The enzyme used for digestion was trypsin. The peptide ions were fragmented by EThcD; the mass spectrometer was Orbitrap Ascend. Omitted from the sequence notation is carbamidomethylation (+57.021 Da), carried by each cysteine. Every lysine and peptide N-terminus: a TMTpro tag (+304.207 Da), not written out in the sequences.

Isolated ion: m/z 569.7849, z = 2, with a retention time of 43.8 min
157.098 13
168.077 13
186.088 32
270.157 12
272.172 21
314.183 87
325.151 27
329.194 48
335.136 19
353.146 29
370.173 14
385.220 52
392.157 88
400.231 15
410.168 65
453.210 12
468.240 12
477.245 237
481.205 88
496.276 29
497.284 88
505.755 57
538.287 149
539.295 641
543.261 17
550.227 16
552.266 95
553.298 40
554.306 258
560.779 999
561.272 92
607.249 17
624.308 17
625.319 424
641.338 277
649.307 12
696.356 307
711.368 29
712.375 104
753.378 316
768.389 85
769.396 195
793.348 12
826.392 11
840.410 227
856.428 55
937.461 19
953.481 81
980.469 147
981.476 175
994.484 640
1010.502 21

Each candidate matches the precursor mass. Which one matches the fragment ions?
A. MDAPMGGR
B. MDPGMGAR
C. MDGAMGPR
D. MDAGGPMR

The peptide is MDGAMGPR (C). Ion types: b, y, c and z; matched: 1 for A, 1 for B, 5 for C and 3 for D.

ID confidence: 90%
Fragment matches:
- 560.779: precursor-H2O^2+
- 625.319: c3
- 696.356: c4
- 981.476: c7
- 980.469: c7-H
- 561.272: precursor-NH3^2+
- 314.183: z3+H
- 329.194: y3
- 272.172: y2
- 826.392: c5-H